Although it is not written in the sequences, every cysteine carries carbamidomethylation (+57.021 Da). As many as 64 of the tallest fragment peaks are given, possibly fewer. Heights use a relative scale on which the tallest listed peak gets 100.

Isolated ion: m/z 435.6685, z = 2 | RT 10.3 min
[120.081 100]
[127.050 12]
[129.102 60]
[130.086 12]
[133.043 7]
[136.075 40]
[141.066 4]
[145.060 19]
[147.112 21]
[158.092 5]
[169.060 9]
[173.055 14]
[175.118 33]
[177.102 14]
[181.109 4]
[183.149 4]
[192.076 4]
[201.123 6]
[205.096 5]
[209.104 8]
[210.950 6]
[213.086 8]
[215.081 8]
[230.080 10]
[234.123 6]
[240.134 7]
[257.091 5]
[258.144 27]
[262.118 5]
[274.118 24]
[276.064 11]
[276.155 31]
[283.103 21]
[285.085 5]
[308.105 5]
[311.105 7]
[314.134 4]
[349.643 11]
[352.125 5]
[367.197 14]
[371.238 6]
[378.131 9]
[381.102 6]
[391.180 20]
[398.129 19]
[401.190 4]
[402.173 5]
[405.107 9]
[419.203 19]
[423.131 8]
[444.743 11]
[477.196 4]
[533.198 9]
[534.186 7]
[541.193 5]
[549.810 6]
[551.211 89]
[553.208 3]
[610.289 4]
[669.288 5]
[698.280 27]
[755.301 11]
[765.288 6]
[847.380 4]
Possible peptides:
* DGFCDEK - confident, 99%
Theoretical neutral mass: 869.3225 Da | Mass error: -0.1 ppm | Share of listed intensity explained: 58% | Bond coverage: 6 of 6 | Residues the ladder does not order: none
Labelled peaks:
[120.081 100] (imm(F))
[127.050 12] (unknown)
[129.102 60] (y1-H2O)
[130.086 12] (y1-NH3)
[133.043 7] (imm(C(cam)))
[136.075 40] (unknown)
[141.066 4] (unknown)
[145.060 19] (a2)
[147.112 21] (y1)
[158.092 5] (unknown)
[169.060 9] (unknown)
[173.055 14] (b2)
[175.118 33] (unknown)
[177.102 14] (int. GF-CO)
[181.109 4] (unknown)
[183.149 4] (unknown)
[192.076 4] (unknown)
[201.123 6] (unknown)
[205.096 5] (int. GF)
[209.104 8] (unknown)
[210.950 6] (unknown)
[213.086 8] (unknown)
[215.081 8] (unknown)
[230.080 10] (unknown)
[234.123 6] (unknown)
[240.134 7] (unknown)
[257.091 5] (unknown)
[258.144 27] (y2-H2O)
[262.118 5] (unknown)
[274.118 24] (unknown)
[276.064 11] (int. CD)
[276.155 31] (y2)
[283.103 21] (unknown)
[285.085 5] (unknown)
[308.105 5] (int. FC)
[311.105 7] (unknown)
[314.134 4] (unknown)
[349.643 11] (y5²⁺)
[352.125 5] (unknown)
[367.197 14] (unknown)
[371.238 6] (unknown)
[378.131 9] (unknown)
[381.102 6] (unknown)
[391.180 20] (y3)
[398.129 19] (unknown)
[401.190 4] (unknown)
[402.173 5] (unknown)
[405.107 9] (int. CDE)
[419.203 19] (unknown)
[423.131 8] (int. FCD)
[444.743 11] (unknown)
[477.196 4] (unknown)
[533.198 9] (y4-H2O)
[534.186 7] (y4-NH3)
[541.193 5] (unknown)
[549.810 6] (unknown)
[551.211 89] (y4)
[553.208 3] (unknown)
[610.289 4] (unknown)
[669.288 5] (unknown)
[698.280 27] (y5)
[755.301 11] (y6)
[765.288 6] (unknown)
[847.380 4] (unknown)

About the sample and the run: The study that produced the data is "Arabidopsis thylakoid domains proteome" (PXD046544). This one is from Arabidopsis thaliana. Sample details: strain: Col-0; genotype: wild type; material: thylakoid stroma lamellae fraction. Proteins were cut into peptides with trypsin. Fragmentation by HCD; spectra measured on Q Exactive.